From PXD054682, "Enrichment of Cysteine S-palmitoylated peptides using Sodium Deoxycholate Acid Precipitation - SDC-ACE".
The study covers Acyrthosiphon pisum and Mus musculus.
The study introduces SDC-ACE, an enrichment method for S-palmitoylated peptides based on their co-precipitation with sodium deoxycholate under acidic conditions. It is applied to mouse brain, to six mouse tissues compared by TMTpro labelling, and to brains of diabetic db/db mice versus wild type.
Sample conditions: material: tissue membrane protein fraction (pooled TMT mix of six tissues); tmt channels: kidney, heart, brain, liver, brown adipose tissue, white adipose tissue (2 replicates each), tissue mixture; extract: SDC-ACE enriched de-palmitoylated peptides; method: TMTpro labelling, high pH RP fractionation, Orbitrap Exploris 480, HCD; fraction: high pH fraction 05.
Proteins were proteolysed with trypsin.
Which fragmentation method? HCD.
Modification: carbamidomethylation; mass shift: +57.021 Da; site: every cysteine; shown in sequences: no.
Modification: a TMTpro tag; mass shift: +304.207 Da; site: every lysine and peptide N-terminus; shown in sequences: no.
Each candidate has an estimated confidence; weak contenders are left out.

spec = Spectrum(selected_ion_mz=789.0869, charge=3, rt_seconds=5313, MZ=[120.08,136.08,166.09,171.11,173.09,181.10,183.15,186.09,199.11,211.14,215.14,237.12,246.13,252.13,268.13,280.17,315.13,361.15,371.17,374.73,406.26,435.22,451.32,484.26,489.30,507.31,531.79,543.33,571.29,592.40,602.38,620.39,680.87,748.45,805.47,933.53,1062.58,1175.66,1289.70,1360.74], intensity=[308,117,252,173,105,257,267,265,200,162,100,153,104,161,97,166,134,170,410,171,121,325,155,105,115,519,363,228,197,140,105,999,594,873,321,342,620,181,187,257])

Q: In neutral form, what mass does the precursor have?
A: The calculation (m/z − 1.00728) × 3 returns 2364.239 Da.

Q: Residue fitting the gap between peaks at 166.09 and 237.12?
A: The step is 71.03; alanine (A) has residue mass 71.04 and matches it.

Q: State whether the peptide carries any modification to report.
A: No, there is none to report.

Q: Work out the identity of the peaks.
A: 166.09 -> y1 | 237.12 -> y2 | 435.22 -> y4 | 406.26 -> b1 | 507.31 -> b2 | 620.39 -> b3 | 748.45 -> b4 | 805.47 -> b5 | 933.53 -> b6 | 1062.58 -> b7 | 1175.66 -> b8 | 1289.70 -> b9 | 1360.74 -> b10 | 489.30 -> b2-H2O | 602.38 -> b3-H2O | 592.40 -> a3 | 171.11 -> int. PT-CO | 173.09 -> int. TA | 181.10 -> int. PT-H2O | 183.15 -> int. PI-CO | 186.09 -> int. QG | 199.11 -> int. PT | 211.14 -> int. PI | 215.14 -> int. TI | 315.13 -> int. GQE | 361.15 -> int. CIS | 371.17 -> int. PIC | 484.26 -> int. PICI | 571.29 -> int. PICIS | 120.08 -> Imm-F

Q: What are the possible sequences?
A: TTIQGQEINAPICISPTAF (0.99)

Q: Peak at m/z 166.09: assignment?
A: m/z 166.09, ion y1, the last residue (F), charge 1+.

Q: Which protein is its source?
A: 2-Hydroxyacid oxidase 2 (Hao2, Q9NYQ2, Mus musculus), residues 62 to 80.

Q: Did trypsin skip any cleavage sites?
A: No missed sites.